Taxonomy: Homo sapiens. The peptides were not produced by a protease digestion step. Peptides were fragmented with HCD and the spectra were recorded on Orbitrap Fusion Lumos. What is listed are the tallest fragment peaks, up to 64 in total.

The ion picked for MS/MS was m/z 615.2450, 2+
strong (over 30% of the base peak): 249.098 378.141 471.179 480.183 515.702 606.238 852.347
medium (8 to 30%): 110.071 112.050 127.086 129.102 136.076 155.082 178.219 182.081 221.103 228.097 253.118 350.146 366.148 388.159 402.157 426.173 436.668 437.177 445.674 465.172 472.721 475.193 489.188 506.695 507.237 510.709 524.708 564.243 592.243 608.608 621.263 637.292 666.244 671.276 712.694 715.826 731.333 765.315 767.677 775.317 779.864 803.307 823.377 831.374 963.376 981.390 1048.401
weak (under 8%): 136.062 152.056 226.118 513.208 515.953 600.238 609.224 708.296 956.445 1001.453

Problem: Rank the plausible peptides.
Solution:
  [-17.0265]-QHESGSGHSSAY: 99%

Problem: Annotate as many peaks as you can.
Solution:
m/z 182.081: y1 +Y
m/z 253.118: y2 +A
m/z 564.243: y5 +HSS
m/z 621.263: y6 +G
m/z 708.296: y7 +S
m/z 765.315: y8 +G
m/z 852.347: y9 +S
m/z 981.390: y10 +E
m/z 249.098: b2 +[-17.0265]-QH
m/z 378.141: b3 +E
m/z 465.172: b4 +S
m/z 609.224: b6 +GS
m/z 666.244: b7 +G
m/z 803.307: b8 +H
m/z 402.157: b8++
m/z 445.674: b9++ +S
m/z 489.188: b10++ +S
m/z 1048.401: b11 +A
m/z 524.708: b11++
m/z 963.376: y10-H2O
m/z 436.668: b9-H2O++
m/z 480.183: b10-H2O++
m/z 515.702: b11-H2O++
m/z 221.103: a2
m/z 350.146: a3
m/z 437.177: a4
m/z 775.317: a8
m/z 606.238: prec-H2O++
m/z 110.071: imm(H)
m/z 136.076: imm(Y)

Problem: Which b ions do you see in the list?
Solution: b2, b3, b4, b6, b7, b8, b9, b10 and b11.

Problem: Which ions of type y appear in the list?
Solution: y1, y2, y5, y6, y7, y8, y9 and y10.